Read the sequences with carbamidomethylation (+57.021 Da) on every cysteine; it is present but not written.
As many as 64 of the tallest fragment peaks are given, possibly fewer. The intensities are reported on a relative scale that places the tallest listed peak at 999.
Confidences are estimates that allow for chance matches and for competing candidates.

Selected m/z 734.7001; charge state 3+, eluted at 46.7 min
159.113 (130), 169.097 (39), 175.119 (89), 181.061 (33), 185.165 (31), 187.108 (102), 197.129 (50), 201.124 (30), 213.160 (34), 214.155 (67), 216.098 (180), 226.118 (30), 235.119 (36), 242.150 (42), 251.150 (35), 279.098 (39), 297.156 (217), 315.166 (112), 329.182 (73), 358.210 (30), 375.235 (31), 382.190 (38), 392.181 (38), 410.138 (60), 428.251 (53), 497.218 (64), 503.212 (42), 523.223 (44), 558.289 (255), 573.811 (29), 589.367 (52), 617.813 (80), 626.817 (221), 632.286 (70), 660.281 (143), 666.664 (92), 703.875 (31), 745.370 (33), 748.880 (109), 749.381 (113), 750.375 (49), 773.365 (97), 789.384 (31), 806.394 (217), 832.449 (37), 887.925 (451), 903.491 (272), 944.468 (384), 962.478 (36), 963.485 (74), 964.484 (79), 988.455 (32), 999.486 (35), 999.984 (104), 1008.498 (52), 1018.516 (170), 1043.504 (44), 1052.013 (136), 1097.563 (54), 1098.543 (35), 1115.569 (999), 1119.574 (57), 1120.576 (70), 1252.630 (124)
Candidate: VSQLYDMIHPN(deam)ANETLTVR
Posterior probability: 99%
Mods: deamidation on N11
Molecular formula: C95H152N26O32S
Theoretical neutral mass: 2201.0787 Da
Precursor error: -0.1 ppm
Intensity explained: 83%
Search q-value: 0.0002
Protein match: Peroxiredoxin (H16_A2819, Q0K7X4)
Protein's organism: Cupriavidus necator
Measured neutral mass: 2201.078 Da
Interpreted peaks: 159.11 is a2, 169.10 is b2-H2O, 175.12 is y1, 187.11 is b2, 201.12 is int TV, 214.16 is int QL-CO, 216.10 is int SQ, 235.12 is int HP, 242.15 is int QL, 251.15 is int IH, 279.10 is int YD, 297.16 is b3-H2O, 315.17 is b3, 329.18 is int SQL, 358.21 is y3-NH3, 375.24 is y3, 382.19 is int MIH, 392.18 is int LYD, 410.14 is int YDM, 428.25 is b4, 497.22 is int DMIH, 523.22 is int LYDM, 558.29 is y10^2, 589.37 is y5, 617.81 is y11-H2O^2, 626.82 is y11^2, 748.88 is y13^2, 749.38 is y13^2 13C, 806.39 is y14^2, 832.45 is y7, 887.93 is y15^2, 903.49 is y8, 944.47 is y16^2, 999.49 is y17-H2O^2, 999.98 is y17-NH3^2, 1008.50 is y17^2, 1018.52 is y9, 1043.50 is y18-NH3^2, 1052.01 is y18^2, 1097.56 is y10-H2O, 1098.54 is y10-NH3, 1115.57 is y10, 1252.63 is y11

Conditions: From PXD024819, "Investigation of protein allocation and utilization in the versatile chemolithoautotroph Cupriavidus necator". Taxonomy: Cupriavidus necator H16. Conditions of this sample: strain: H16 (DSM 428); genome: GCA_000009285.2; material: whole cells; setting: chemostat steady state; medium: minimal medium, ammonium limitation (fructose carbon source); dilution rate: 0.20 per hour. Proteolysis was carried out with trypsin. Which instrument and fragmentation? Q Exactive HF and HCD.